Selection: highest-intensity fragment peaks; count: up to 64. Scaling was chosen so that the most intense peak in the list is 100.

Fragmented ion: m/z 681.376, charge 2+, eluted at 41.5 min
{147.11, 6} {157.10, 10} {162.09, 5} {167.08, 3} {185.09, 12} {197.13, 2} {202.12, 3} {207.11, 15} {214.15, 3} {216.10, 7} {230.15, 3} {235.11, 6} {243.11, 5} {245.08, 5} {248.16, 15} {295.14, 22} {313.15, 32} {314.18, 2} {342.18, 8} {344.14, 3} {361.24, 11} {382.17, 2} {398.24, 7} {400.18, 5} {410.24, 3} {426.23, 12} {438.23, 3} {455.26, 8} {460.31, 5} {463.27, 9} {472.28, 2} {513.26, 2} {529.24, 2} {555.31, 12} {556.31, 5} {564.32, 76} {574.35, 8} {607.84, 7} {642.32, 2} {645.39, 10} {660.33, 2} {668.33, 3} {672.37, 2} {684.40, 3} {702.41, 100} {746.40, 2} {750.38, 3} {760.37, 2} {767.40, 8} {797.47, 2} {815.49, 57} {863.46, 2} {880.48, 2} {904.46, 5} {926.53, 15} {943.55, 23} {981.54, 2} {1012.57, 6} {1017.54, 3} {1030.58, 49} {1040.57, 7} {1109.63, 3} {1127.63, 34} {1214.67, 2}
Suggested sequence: FSPSQIGANVLTK
Match probability: 99%
Calculated monoisotopic mass: 1360.7351 Da
Matched intensity: 87%
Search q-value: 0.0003
Measured neutral mass: 1360.737 Da
Residues the ladder does not order: none
Peak identities:
{147.11, 6}[y1] {157.10, 10}[internal SP-CO] {162.09, 5}[none] {167.08, 3}[internal SP-H2O] {185.09, 12}[internal SP] {197.13, 2}[none] {202.12, 3}[none] {207.11, 15}[a2] {214.15, 3}[none] {216.10, 7}[internal SQ] {230.15, 3}[y2-H2O] {235.11, 6}[b2] {243.11, 5}[internal GAN] {245.08, 5}[none] {248.16, 15}[y2] {295.14, 22}[internal PSQ-H2O] {313.15, 32}[internal PSQ] {314.18, 2}[none] {342.18, 8}[internal GANV] {344.14, 3}[none] {361.24, 11}[y3] {382.17, 2}[none] {398.24, 7}[internal ANVL] {400.18, 5}[internal SPSQ] {410.24, 3}[none] {426.23, 12}[internal PSQI] {438.23, 3}[none] {455.26, 8}[none] {460.31, 5}[y4] {463.27, 9}[y9-H2O++] {472.28, 2}[y9++] {513.26, 2}[none] {529.24, 2}[b5-H2O] {555.31, 12}[y11-H2O++] {556.31, 5}[none] {564.32, 76}[y11++] {574.35, 8}[y5] {607.84, 7}[y12++] {642.32, 2}[b6-H2O] {645.39, 10}[y6] {660.33, 2}[b6] {668.33, 3}[none] {672.37, 2}[parent-H2O++] {684.40, 3}[y7-H2O] {702.41, 100}[y7] {746.40, 2}[none] {750.38, 3}[none] {760.37, 2}[none] {767.40, 8}[none] {797.47, 2}[none] {815.49, 57}[y8] {863.46, 2}[none] {880.48, 2}[none] {904.46, 5}[none] {926.53, 15}[y9-NH3] {943.55, 23}[y9] {981.54, 2}[none] {1012.57, 6}[y10-H2O] {1017.54, 3}[none] {1030.58, 49}[y10] {1040.57, 7}[none] {1109.63, 3}[y11-H2O] {1127.63, 34}[y11] {1214.67, 2}[y12]

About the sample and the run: The sample was prepared from Arabidopsis thaliana. Digestion of the proteins employed trypsin.